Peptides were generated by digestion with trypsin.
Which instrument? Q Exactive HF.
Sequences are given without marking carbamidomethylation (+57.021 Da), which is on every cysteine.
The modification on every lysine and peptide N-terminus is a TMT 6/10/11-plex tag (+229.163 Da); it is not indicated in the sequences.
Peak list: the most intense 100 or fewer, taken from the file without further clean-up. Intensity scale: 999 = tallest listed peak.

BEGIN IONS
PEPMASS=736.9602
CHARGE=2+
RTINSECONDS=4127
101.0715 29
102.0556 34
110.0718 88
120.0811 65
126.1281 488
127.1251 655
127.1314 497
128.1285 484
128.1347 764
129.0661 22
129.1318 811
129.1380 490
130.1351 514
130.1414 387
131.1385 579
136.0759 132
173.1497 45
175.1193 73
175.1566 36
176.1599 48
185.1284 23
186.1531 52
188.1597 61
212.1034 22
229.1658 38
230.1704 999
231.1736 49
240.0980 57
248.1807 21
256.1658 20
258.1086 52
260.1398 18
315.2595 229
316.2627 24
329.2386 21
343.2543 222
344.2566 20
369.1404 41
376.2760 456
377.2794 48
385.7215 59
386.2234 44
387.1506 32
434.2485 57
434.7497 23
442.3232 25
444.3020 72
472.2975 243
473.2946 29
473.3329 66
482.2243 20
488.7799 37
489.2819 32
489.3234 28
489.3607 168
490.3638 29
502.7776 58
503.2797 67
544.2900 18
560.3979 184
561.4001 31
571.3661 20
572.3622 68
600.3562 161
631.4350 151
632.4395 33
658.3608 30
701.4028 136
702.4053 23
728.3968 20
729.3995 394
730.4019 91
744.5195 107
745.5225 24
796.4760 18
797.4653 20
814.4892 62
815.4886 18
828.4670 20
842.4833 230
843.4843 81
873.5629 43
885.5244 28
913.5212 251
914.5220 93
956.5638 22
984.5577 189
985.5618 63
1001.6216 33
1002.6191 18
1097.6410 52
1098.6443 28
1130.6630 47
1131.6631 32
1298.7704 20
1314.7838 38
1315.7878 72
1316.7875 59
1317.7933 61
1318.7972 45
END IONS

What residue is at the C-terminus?
Lysine (K).

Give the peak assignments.
y1: 376.2760
y2: 489.3607
y3: 560.3979
y4: 631.4350
y5: 744.5195
y6: 873.5629
y7: 1001.6216
y8: 1130.6630
b1: 343.2543
b2: 472.2975
b3: 600.3562
b4: 729.3995
b5: 842.4833
b6: 913.5212
b7: 984.5577
b8: 1097.6410
a1: 315.2595
a2: 444.3020
a3: 572.3622
a4: 701.4028
a5: 814.4892
a6: 885.5244
a7: 956.5638
int(LA): 185.1284
int(EQ-H2O): 240.0980
int(LAA): 256.1658
int(EQ): 258.1086
int(EQE-H2O): 369.1404
int(EQE): 387.1506
immonium Q: 101.0715
immonium E: 102.0556
intact tag: 230.1704
reporter ion: 126.1281
reporter ion: 127.1251
reporter ion: 127.1314
reporter ion: 128.1285
reporter ion: 128.1347
reporter ion: 129.1318
reporter ion: 129.1380
reporter ion: 130.1351
reporter ion: 130.1414
reporter ion: 131.1385
intact tag isotope: 231.1736
a1 isotope: 316.2627
b1 isotope: 344.2566
y1 isotope: 377.2794
y2 isotope: 490.3638
y3 isotope: 561.4001
y4 isotope: 632.4395
a4 isotope: 702.4053
b4 isotope: 730.4019
y5 isotope: 745.5225
a5 isotope: 815.4886
b5 isotope: 843.4843
b6 isotope: 914.5220
b7 isotope: 985.5618
y7 isotope: 1002.6191
b8 isotope: 1098.6443
y8 isotope: 1131.6631

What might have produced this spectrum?
IEQELAAIK (confidence 99%)